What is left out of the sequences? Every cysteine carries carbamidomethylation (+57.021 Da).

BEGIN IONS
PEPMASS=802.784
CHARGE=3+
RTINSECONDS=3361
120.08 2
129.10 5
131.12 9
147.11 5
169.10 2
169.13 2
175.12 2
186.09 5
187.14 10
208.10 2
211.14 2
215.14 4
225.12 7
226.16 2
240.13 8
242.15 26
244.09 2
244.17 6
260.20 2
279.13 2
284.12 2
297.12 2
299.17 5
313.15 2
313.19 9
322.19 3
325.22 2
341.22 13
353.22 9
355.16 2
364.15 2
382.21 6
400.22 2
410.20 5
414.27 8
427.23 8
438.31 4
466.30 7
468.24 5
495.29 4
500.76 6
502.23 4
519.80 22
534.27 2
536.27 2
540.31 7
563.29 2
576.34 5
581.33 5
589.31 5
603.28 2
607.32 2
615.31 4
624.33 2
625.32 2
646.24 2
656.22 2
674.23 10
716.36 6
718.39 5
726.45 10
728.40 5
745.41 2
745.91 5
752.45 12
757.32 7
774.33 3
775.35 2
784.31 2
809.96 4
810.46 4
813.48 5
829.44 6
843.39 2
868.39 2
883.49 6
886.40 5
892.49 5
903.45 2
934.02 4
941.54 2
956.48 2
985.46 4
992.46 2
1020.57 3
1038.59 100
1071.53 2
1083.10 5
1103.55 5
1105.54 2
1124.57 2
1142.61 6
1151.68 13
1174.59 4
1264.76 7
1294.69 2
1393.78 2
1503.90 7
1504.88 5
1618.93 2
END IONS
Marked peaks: 1038.59 y11, 242.15 b2, 519.80 y11²⁺, 1151.68 y12, 752.45 y16²⁺, 187.14 internal LT-CO, 726.45 y7, 353.22 internal PAAL, 313.19 b3, 240.13 internal PAA, 414.27 y4, 427.23 b4, 225.12 b2-NH3, 466.30 internal PAALL, 1503.90 y16, 1264.76 y13, 540.31 b5, 883.49 y18²⁺, 129.10 y1-H2O, 186.09 internal AN, 1083.10 y22²⁺, 299.17 internal ANL, 813.48 y8, 147.11 y1, 410.20 b4-NH3, 576.34 y12²⁺, 810.46 y17²⁺ M+1, 934.02 y19²⁺, 215.14 internal LT, 809.96 y17²⁺, 400.22 internal ANLT, 903.45 b8, 364.15 internal TFD, 355.16 internal DPAA, 226.16 internal PK, 1124.57 b11-H2O, 941.54 y10, 284.12 internal DPA, 120.08 imm F, 211.14 internal LP, 1618.93 y17, 169.10 internal PA, 260.20 y2, 624.33 b6-NH3
Candidate: LQANLTFDPAALLPGASPKSPGLK [0.99]
Formula: C110H180N28O32
Monoisotopic mass: 2405.3318 Da
Explained intensity: 63%
Cleavages seen: 16 of 23
Protein match: CapZ-interacting protein (RCSD1, Q6JBY9)
Position in protein: 89-112
Taxon: Homo sapiens

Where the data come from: Sample source (organism): Homo sapiens. The digest was prepared with trypsin. Ions fragmented via HCD.